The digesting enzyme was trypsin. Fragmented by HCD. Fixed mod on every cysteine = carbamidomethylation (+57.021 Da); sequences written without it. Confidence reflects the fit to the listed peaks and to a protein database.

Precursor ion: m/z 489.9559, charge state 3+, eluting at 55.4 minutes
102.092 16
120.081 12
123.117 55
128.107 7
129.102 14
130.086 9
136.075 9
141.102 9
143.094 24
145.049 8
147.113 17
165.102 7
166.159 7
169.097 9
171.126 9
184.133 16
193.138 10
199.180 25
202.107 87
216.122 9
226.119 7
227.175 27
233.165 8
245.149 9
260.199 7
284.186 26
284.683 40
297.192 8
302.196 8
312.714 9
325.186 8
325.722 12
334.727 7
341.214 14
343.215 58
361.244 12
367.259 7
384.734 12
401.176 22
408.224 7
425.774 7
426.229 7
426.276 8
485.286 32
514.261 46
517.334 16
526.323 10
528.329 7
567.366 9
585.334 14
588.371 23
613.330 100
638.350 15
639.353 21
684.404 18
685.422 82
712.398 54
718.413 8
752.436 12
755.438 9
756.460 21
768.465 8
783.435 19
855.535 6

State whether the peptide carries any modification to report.
No, none.

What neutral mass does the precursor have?
Subtract 1.00728 from the m/z and multiply the result by 3: 1466.846 Da.

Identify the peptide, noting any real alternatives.
REDLVVAPAGVTLK, confident

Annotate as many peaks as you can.
147.113 y1 +K
260.199 y2 +L
361.244 y3 +T
517.334 y5 +GV
588.371 y6 +A
685.422 y7 +P
343.215 y7++
756.460 y8 +A
855.535 y9 +V
401.176 b3 +RED
514.261 b4 +L
613.330 b5 +V
712.398 b6 +V
783.435 b7 +A
129.102 y1-H2O
130.086 y1-NH3
585.334 a5
684.404 a6
755.438 a7
141.102 AP-CO internal
169.097 AP internal
226.119 PAG internal
325.186 PAGV internal

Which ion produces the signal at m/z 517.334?
m/z 517.334 represents y5, namely the last 5 residues (GVTLK), charge 1+.